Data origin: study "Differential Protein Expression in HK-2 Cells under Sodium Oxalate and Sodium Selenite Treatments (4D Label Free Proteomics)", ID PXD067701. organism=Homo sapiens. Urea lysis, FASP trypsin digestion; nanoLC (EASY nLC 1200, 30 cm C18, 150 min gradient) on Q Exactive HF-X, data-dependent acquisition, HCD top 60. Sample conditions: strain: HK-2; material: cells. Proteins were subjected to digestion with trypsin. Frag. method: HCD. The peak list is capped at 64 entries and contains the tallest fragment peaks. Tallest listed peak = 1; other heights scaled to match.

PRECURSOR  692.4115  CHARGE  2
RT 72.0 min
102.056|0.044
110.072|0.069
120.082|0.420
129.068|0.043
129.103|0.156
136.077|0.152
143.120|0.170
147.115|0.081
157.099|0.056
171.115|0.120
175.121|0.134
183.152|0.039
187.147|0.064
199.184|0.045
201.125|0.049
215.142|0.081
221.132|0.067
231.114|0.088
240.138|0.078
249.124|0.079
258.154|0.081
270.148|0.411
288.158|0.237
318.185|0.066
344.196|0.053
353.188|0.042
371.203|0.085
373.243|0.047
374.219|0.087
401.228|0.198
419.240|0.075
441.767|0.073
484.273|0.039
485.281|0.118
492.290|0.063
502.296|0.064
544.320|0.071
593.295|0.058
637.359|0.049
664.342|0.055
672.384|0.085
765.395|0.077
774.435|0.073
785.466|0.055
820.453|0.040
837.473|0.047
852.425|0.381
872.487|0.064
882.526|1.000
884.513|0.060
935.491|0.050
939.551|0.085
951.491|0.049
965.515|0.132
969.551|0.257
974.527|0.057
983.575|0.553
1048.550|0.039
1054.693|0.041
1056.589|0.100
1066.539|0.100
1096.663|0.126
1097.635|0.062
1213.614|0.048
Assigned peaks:
ion	m/z
y1 +R	175.121
y3 +AQ	374.219
y5 +AV	544.320
y6 +Q	672.384
y7 +L	785.466
y8 +P	882.526
y8 2+	441.767
y9 +T	983.575
y9 2+	492.290
y10 +I	1096.663
b3 +SSL	288.158
b5 +IT	502.296
b3-H2O	270.148
Candidate: SSLITPLQAVAQR [near certain]
Modifications: none
Error: +14.6 ppm
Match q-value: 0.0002
Taxon: Homo sapiens